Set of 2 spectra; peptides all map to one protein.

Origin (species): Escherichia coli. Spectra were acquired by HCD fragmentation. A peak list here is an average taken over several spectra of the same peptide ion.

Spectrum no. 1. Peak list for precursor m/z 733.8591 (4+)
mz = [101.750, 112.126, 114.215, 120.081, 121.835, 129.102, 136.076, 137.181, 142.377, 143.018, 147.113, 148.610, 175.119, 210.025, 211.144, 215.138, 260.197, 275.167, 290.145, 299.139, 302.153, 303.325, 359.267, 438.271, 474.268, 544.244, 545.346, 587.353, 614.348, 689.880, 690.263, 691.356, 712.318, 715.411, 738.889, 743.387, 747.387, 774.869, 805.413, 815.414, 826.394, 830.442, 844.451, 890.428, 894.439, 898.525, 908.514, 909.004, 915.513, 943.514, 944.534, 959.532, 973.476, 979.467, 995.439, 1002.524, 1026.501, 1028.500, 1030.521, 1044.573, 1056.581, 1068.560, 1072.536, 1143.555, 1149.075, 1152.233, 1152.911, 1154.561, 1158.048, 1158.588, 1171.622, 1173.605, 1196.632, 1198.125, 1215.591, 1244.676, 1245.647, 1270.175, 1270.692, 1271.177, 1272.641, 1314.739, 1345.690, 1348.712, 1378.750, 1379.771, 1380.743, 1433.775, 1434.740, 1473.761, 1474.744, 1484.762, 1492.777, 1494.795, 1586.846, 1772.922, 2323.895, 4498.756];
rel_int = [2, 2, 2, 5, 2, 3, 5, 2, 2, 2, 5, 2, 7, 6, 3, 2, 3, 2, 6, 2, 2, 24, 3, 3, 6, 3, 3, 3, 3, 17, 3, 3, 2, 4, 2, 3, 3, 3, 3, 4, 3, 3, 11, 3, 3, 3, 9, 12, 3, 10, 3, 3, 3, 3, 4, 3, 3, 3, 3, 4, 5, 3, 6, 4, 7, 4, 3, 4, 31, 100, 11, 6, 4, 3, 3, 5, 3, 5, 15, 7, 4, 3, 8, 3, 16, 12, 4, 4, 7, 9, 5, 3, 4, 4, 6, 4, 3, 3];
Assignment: M(+15.99)DPTRGQSAAEWLQTAEEADIAWVLK - probable, 90%; else MDPTRGQSAAEW(+15.99)LQTAEEADIAWVLK - outside chance, 5%
These differ only in where the modification sits.
Labelled peaks (top candidate): 129.102 y1-H2O, 147.113 y1, 260.197 y2, 359.267 y3, 545.346 y4, 1044.573 y9, 1158.588 y21(2+), 1173.605 y10, 1345.690 y12, 1473.761 y13, 1474.744 y13 iso1, 1586.846 y14, 1772.922 y15

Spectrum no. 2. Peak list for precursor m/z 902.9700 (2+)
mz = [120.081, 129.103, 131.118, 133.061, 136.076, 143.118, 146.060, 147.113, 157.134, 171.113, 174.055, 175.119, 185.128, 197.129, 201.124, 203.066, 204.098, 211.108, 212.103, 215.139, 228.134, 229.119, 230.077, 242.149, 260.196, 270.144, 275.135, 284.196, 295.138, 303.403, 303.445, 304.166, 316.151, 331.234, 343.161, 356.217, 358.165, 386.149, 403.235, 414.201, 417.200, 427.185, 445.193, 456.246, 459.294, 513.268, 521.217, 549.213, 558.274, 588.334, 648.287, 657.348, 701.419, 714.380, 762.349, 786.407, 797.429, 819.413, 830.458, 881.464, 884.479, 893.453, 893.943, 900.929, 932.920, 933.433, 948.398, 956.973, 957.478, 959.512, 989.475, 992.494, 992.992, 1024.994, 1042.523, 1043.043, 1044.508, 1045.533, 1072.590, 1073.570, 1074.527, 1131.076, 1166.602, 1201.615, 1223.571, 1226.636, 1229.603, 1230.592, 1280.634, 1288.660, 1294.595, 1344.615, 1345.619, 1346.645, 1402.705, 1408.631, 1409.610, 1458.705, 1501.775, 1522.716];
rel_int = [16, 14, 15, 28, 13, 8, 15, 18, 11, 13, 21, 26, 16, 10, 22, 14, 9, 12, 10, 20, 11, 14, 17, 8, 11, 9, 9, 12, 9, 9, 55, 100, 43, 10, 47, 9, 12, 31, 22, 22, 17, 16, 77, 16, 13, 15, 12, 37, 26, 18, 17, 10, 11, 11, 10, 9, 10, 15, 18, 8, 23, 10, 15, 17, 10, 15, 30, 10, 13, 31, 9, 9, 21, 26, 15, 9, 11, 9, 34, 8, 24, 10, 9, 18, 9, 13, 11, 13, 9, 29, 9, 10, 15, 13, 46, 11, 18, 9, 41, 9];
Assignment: IW(+3.99)VNSELEEIEQALK - secure, 99%
Labelled peaks: 129.103 y1-H2O, 147.113 y1, 260.196 y2, 304.166 b2, 331.234 y3, 403.235 b3, 459.294 y4, 588.334 y5, 701.419 y6, 830.458 y7, 957.478 b8-H2O, 959.512 y8, 1072.590 y9, 1288.660 y11, 1346.645 b11, 1402.705 y12, 1501.775 y13

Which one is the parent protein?
Ribosomal RNA small subunit methyltransferase H (rsmH, P60390).

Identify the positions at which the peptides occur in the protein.
MDPTRGQSAAEWLQTAEEADIAWVLK (128-153), IWVNSELEEIEQALK (210-224).

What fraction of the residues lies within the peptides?
Sequence coverage is 13% (41 of 313 residues).